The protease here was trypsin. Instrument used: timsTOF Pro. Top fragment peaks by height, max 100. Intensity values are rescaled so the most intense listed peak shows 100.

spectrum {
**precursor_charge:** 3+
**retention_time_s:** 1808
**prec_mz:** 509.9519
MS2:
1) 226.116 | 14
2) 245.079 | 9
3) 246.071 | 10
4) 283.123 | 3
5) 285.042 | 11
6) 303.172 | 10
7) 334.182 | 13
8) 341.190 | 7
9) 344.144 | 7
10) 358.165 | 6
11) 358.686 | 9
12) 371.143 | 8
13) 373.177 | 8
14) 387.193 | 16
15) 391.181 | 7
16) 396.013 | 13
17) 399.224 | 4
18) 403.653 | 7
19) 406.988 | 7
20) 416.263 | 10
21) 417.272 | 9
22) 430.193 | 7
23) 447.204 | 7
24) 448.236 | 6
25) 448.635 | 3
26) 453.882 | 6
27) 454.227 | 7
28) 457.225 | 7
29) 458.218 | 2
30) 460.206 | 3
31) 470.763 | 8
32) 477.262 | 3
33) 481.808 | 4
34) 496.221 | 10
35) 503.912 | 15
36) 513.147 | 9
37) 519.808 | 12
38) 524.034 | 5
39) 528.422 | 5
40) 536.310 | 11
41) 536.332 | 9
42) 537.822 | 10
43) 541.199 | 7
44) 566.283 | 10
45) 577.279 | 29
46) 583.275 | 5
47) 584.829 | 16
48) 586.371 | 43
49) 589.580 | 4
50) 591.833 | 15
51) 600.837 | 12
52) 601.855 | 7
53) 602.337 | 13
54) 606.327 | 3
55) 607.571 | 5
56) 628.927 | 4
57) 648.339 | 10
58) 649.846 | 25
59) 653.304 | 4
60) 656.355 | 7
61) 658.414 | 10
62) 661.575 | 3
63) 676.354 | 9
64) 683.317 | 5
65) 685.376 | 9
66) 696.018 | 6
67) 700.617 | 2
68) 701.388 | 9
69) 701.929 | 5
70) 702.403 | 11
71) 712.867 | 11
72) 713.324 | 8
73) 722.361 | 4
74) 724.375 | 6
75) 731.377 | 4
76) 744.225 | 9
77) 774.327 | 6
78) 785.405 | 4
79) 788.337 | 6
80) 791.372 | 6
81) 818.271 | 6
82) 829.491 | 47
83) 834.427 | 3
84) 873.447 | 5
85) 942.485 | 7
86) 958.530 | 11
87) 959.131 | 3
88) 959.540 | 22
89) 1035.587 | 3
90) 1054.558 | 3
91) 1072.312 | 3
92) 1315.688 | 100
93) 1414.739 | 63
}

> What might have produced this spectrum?
IVDELEKDGLIQR - firm

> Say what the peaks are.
[(303.172, "y2"), (416.263, "y3"), (586.371, "y5"), (701.388, "y6"), (829.491, "y7"), (958.530, "y8"), (536.310, "y9^2+"), (600.837, "y10^2+"), (1315.688, "y11"), (1414.739, "y12"), (457.225, "b4"), (942.485, "b8"), (470.763, "y8-H2O^2+"), (591.833, "y10-H2O^2+"), (649.846, "y11-NH3^2+"), (344.144, "int VDE"), (399.224, "int DGLI"), (430.193, "int EKDG")]